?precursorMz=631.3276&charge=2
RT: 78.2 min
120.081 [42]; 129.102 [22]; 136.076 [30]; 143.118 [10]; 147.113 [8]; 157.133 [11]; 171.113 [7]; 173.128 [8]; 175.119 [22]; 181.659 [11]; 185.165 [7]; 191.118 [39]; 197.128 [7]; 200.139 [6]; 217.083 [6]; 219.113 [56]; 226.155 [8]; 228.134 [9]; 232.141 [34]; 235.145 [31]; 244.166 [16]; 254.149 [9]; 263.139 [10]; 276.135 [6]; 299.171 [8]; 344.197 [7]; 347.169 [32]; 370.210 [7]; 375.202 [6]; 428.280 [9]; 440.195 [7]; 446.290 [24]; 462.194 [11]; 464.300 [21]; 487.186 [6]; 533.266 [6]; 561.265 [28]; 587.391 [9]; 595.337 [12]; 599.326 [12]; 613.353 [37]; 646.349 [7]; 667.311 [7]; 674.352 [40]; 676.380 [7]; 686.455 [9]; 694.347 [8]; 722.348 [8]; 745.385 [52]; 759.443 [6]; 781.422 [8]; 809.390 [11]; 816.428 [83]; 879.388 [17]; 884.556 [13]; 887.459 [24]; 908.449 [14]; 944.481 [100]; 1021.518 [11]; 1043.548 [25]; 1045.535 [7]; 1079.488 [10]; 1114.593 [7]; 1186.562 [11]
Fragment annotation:
175.119  y1 +R
232.141  y2 +G
347.169  y3 +D
462.194  y4 +D
561.265  y5 +V
674.352  y6 +L
745.385  y7 +A
816.428  y8 +A
887.459  y9 +A
944.481  y10 +G
1043.548  y11 +V
1114.593  y12 +A
219.113  b2 +FA
375.202  b4 +VG
191.118  a2
143.118  internal AV-28
171.113  internal AV
228.134  internal AVG
299.171  internal AVGA
120.081  imm F
Peptide: FAVGAAALVDDGR (confidence 0.99)
Formula: C55H88N16O18
Calculated monoisotopic mass: 1260.6463 Da
Mass error: -4.4 ppm
Matched intensity: 56%
Backbone bonds with an ion: 12 of 12
From protein: Cytidine deaminase (cdd, P9WPH3)
Taxon: Mycobacterium tuberculosis
Neutral mass: 1260.641 Da
Residues whose order the peaks leave open: none

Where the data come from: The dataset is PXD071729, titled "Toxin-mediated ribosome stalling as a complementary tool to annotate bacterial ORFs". Sample organism: Mycobacterium tuberculosis H37Rv. Protease for the digest: trypsin. Mass spectrometer used: Orbitrap Eclipse.